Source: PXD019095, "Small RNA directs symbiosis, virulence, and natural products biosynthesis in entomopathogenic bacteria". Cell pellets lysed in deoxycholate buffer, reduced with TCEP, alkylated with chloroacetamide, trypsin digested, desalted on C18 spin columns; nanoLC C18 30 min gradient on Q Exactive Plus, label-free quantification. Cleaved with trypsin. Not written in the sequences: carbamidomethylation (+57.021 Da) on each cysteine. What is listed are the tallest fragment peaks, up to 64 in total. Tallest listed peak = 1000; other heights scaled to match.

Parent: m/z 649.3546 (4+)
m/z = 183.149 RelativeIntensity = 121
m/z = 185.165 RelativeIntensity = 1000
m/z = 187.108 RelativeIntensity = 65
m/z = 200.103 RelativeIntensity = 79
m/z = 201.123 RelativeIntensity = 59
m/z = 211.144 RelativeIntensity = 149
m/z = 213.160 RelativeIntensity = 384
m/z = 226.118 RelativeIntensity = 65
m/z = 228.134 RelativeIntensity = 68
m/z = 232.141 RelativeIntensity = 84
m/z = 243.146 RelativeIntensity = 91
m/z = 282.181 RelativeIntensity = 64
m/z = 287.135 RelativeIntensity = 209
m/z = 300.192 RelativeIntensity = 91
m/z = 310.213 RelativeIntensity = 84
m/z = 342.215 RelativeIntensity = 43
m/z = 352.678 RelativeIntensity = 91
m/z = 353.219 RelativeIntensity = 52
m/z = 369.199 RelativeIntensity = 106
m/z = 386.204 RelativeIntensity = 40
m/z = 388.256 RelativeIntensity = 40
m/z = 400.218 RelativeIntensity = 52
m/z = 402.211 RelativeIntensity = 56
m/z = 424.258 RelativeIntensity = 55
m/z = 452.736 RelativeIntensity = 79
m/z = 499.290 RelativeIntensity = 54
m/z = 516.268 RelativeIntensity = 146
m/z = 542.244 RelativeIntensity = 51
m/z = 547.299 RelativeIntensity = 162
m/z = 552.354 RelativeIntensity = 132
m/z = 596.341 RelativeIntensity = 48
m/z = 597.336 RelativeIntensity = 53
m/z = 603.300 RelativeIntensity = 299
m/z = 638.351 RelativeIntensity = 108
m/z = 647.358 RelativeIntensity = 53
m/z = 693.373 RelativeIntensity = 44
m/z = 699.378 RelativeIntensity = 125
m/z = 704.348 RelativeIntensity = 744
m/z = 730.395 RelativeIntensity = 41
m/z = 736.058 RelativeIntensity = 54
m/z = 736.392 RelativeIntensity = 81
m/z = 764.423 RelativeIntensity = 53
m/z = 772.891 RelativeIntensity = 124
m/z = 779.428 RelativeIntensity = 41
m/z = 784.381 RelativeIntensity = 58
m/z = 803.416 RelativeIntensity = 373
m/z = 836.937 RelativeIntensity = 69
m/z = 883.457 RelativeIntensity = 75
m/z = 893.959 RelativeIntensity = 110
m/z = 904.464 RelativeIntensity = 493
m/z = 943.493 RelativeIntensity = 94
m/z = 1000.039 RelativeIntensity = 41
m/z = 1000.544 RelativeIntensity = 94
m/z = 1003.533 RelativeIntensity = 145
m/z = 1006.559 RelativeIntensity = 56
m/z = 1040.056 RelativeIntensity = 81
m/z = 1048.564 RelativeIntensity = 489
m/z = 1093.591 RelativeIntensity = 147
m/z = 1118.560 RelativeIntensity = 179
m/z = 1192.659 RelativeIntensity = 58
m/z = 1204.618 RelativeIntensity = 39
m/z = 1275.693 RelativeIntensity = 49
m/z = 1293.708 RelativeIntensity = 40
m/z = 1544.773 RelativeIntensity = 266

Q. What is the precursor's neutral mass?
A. The expression (m/z − 1.00728) × 4 evaluates to 2593.389 Da.

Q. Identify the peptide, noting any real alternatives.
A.
* LVSAQPLVNKPDTLDVTVTSFHGR (almost certain)

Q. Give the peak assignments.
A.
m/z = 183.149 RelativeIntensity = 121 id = internal PL-CO
m/z = 185.165 RelativeIntensity = 1000 id = a2
m/z = 187.108 RelativeIntensity = 65 id = internal VS
m/z = 200.103 RelativeIntensity = 79 id = internal AQ
m/z = 201.123 RelativeIntensity = 59 id = internal VT
m/z = 211.144 RelativeIntensity = 149 id = internal PL
m/z = 213.160 RelativeIntensity = 384 id = b2
m/z = 226.118 RelativeIntensity = 65 id = internal QP
m/z = 228.134 RelativeIntensity = 68 id = ?
m/z = 232.141 RelativeIntensity = 84 id = y2
m/z = 243.146 RelativeIntensity = 91 id = internal NK
m/z = 282.181 RelativeIntensity = 64 id = b3-H2O
m/z = 287.135 RelativeIntensity = 209 id = internal SAQ
m/z = 300.192 RelativeIntensity = 91 id = b3
m/z = 310.213 RelativeIntensity = 84 id = internal PLV
m/z = 342.215 RelativeIntensity = 43 id = internal VNK
m/z = 352.678 RelativeIntensity = 91 id = y6++
m/z = 353.219 RelativeIntensity = 52 id = b4-H2O
m/z = 369.199 RelativeIntensity = 106 id = y3
m/z = 386.204 RelativeIntensity = 40 id = internal VSAQ
m/z = 388.256 RelativeIntensity = 40 id = ?
m/z = 400.218 RelativeIntensity = 52 id = ?
m/z = 402.211 RelativeIntensity = 56 id = y7++
m/z = 424.258 RelativeIntensity = 55 id = internal PLVN
m/z = 452.736 RelativeIntensity = 79 id = y8++
m/z = 499.290 RelativeIntensity = 54 id = b5
m/z = 516.268 RelativeIntensity = 146 id = y4
m/z = 542.244 RelativeIntensity = 51 id = internal PDTLD
m/z = 547.299 RelativeIntensity = 162 id = ?
m/z = 552.354 RelativeIntensity = 132 id = internal PLVNK
m/z = 596.341 RelativeIntensity = 48 id = b6
m/z = 597.336 RelativeIntensity = 53 id = ?
m/z = 603.300 RelativeIntensity = 299 id = y5
m/z = 638.351 RelativeIntensity = 108 id = ?
m/z = 647.358 RelativeIntensity = 53 id = ?
m/z = 693.373 RelativeIntensity = 44 id = ?
m/z = 699.378 RelativeIntensity = 125 id = y19+++
m/z = 704.348 RelativeIntensity = 744 id = y6
m/z = 730.395 RelativeIntensity = 41 id = ?
m/z = 736.058 RelativeIntensity = 54 id = ?
m/z = 736.392 RelativeIntensity = 81 id = ?
m/z = 764.423 RelativeIntensity = 53 id = ?
m/z = 772.891 RelativeIntensity = 124 id = y14++
m/z = 779.428 RelativeIntensity = 41 id = ?
m/z = 784.381 RelativeIntensity = 58 id = ?
m/z = 803.416 RelativeIntensity = 373 id = y7
m/z = 836.937 RelativeIntensity = 69 id = y15++
m/z = 883.457 RelativeIntensity = 75 id = ?
m/z = 893.959 RelativeIntensity = 110 id = y16++
m/z = 904.464 RelativeIntensity = 493 id = y8
m/z = 943.493 RelativeIntensity = 94 id = y17++
m/z = 1000.039 RelativeIntensity = 41 id = y18++
m/z = 1000.544 RelativeIntensity = 94 id = y18++ M+1
m/z = 1003.533 RelativeIntensity = 145 id = y9
m/z = 1006.559 RelativeIntensity = 56 id = ?
m/z = 1040.056 RelativeIntensity = 81 id = ?
m/z = 1048.564 RelativeIntensity = 489 id = y19++
m/z = 1093.591 RelativeIntensity = 147 id = ?
m/z = 1118.560 RelativeIntensity = 179 id = y10
m/z = 1192.659 RelativeIntensity = 58 id = ?
m/z = 1204.618 RelativeIntensity = 39 id = ?
m/z = 1275.693 RelativeIntensity = 49 id = ?
m/z = 1293.708 RelativeIntensity = 40 id = ?
m/z = 1544.773 RelativeIntensity = 266 id = y14